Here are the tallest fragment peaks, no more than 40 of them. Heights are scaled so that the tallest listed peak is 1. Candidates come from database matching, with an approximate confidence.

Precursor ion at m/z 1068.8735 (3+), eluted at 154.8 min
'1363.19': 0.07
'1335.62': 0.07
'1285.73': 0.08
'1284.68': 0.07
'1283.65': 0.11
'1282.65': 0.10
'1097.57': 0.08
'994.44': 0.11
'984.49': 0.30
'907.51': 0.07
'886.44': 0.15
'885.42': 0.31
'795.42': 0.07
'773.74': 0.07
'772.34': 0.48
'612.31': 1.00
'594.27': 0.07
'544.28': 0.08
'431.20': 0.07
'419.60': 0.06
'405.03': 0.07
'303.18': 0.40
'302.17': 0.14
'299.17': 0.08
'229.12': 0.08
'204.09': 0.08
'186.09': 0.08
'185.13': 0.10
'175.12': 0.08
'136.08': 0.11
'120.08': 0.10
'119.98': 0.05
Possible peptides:
- ALIDMYTEGILDLTEMIGQLVLC(cam)PPDQR 90%
Modifications: carbamidomethylation on C23 | Monoisotopic mass: 3203.5916 Da | Mass error: +2.2 ppm | Share of listed intensity explained: 73% | Cleavages seen: 11 of 27 | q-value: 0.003 | Protein match: Glutathione S-transferase A2 (Gsta2, P10648) | Neutral mass: 3203.599 Da
Interpreted peaks: y5 at 612.31, y6 at 772.34, y2 at 303.18, y7 at 885.42, y8 at 984.49, y11 13C at 1283.65, b9 at 994.44, immonium Y at 136.08, y11 at 1282.65, b2 at 185.13, b5 at 544.28, int(IGQ) at 299.17, int(ID) at 229.12, y9 at 1097.57, int(GQ) at 186.09, y1 at 175.12

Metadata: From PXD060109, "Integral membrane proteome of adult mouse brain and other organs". Species: Mus musculus. Sample details: genotype: wild type; material: kidney; extract: integral membrane fraction (carbonate-extracted); time: adult. The protease here was trypsin.